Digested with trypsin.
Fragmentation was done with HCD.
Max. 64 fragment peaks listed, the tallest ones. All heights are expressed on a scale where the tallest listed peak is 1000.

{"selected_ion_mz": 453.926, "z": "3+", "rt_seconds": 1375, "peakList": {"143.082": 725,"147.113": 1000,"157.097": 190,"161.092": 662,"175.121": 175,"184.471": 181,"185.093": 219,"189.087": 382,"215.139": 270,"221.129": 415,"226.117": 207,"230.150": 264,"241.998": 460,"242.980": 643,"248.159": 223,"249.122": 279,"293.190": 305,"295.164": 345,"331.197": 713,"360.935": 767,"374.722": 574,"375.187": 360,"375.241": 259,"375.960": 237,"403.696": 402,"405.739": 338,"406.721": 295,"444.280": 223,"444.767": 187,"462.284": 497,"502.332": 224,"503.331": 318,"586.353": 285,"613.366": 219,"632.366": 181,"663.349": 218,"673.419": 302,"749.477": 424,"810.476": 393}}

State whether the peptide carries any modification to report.
The answer is no.

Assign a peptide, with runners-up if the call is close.
- STTFLHTKLPSK [0.99]

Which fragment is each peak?
m/z 147.113: y(1)
m/z 331.197: y(3)
m/z 161.092: a(2)
m/z 462.284: y(8)²⁺
m/z 810.476: y(7)
m/z 189.087: b(2)
m/z 405.739: y(7)²⁺
m/z 673.419: y(6)
m/z 586.353: y(10)²⁺
m/z 444.280: y(4)
m/z 157.097: y(3)-H2O²⁺

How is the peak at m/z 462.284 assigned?
m/z 462.284 is assigned as y(8)²⁺, that is, the last 8 residues (LHTKLPSK), charge 2+.

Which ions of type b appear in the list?
b2.

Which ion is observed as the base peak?
What appears at m/z 147.113 is y(1), namely the last residue (K), charge 1+.